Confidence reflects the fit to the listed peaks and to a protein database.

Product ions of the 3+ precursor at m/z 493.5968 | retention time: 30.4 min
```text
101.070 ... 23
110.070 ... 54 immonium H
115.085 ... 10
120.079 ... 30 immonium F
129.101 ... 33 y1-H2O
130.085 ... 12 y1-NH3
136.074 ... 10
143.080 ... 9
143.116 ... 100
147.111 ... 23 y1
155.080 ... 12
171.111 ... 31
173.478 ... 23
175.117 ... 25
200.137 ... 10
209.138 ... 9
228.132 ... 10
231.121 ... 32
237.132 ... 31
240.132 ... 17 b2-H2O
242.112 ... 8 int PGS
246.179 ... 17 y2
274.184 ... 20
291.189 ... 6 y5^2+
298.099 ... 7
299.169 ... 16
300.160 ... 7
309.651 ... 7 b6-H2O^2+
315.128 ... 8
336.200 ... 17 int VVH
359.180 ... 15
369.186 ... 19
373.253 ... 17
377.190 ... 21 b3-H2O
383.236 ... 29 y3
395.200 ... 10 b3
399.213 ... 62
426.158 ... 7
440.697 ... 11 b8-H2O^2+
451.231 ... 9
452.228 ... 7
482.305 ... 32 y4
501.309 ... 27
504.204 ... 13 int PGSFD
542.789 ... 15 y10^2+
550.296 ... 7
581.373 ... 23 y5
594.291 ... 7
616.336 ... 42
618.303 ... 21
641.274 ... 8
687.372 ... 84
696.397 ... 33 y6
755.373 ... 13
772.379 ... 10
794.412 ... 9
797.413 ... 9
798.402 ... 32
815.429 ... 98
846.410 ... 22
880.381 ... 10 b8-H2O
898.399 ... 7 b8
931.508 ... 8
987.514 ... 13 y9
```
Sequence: EKHPGSFDVVHVK, near certain
Calculated monoisotopic mass: 1477.7678 Da; Precursor error: +0.5 ppm; Intensity explained: 32%; Bonds covered: 8 of 12; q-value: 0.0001; Neutral mass: 1477.769 Da; Residues the ladder does not order: E1-H3, G5-F7

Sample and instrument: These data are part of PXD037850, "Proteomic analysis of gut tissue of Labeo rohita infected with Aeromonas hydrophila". The sample analysed here came from Labeo rohita. Conditions of this sample: material: intestine tissue; treatment: vehicle (PBS injection); time: 48 hours post infection. Peptides were generated by digestion with trypsin. The measurements used Orbitrap Fusion as the mass spectrometer and HCD for fragmentation.